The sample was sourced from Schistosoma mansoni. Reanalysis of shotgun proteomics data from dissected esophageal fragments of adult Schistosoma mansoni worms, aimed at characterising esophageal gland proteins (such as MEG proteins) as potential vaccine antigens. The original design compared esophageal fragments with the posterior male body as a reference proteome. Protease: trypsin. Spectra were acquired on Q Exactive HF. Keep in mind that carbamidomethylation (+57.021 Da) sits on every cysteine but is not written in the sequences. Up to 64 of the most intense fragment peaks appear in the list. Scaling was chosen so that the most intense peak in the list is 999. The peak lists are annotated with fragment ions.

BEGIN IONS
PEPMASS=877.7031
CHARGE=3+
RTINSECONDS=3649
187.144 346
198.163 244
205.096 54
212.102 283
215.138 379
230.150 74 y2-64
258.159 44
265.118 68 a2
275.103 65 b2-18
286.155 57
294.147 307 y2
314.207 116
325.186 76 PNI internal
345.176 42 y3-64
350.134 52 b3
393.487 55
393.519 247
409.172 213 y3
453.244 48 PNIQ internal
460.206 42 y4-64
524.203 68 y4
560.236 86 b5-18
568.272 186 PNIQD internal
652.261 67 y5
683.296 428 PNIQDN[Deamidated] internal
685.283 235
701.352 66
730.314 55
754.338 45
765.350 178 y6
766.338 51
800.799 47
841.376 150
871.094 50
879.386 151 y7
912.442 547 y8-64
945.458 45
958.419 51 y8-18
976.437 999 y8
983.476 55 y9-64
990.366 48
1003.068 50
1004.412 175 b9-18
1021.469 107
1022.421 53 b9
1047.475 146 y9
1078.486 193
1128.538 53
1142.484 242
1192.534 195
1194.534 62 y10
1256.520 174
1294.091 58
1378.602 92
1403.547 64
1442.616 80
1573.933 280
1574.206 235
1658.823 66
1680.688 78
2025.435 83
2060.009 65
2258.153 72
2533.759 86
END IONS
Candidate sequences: {"EYGLDACNVGDEGGFAPNIQDN[Deamidated]M[Oxidation]K": "highly likely"}
Modifications: deamidation on N22 and oxidation on M23
Monoisotopic mass: 2630.0901 Da
Error: -1.0 ppm
Cleavages seen: 11 of 23
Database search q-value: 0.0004
Precursor neutral mass: 2630.087 Da